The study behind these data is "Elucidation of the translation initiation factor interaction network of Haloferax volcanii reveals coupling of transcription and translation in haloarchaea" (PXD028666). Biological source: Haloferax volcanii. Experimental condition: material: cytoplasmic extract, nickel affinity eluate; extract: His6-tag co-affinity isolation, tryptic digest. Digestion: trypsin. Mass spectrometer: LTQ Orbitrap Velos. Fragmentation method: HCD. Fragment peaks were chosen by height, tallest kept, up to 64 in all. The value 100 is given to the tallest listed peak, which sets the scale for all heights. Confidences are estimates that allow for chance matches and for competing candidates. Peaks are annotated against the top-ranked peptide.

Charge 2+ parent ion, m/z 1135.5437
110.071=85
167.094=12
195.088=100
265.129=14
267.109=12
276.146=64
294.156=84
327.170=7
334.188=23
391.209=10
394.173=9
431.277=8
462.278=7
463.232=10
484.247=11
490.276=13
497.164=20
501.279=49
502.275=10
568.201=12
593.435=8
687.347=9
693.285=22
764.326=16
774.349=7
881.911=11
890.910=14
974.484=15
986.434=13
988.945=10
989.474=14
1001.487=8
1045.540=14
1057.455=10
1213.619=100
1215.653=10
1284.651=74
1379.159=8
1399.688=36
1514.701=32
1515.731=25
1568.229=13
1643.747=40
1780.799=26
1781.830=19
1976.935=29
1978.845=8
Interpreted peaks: 501.279 = y5, 687.347 = y7 +AD, 974.484 = y10 +SLS, 1045.540 = y11 +A, 1213.619 = y13 +PA, 1284.651 = y14 +A, 1399.688 = y15 +D, 1514.701 = y16 +D, 1643.747 = y17 +E, 1780.799 = y18 +H, 890.910 = y18^2+, 1976.935 = y20 +PV, 195.088 = b2 +HG, 294.156 = b3 +V, 391.209 = b4 +P, 490.276 = b5 +V, 986.434 = b9, 1057.455 = b10 +A, 327.170 = y4-18, 484.247 = y5-17, 881.911 = y18-18^2+, 276.146 = b3-18, 167.094 = a2, 267.109 = int HE, 334.188 = int PVH, 463.232 = int PVHE, 497.164 = int HEDD, 693.285 = int PVHEDD, 110.071 = imm. H
Candidates:
#1 HGVPVHEDDAPAASLSADRPASA (prob. 0.99)
PTMs: none
Elemental formula: C95H148N30O35
Theoretical neutral mass: 2269.0723 Da
Precursor mass error: +0.2 ppm
Share of listed intensity explained: 82%
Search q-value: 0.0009
Protein: UPF0175 family protein (FQA18_07625, A0A558GBV0)
Location: 41-63
Taxon: Haloferax volcanii
Stretches of unproven order: H1-G2, P11-A12, S14-S16, A17-D18, R19-A23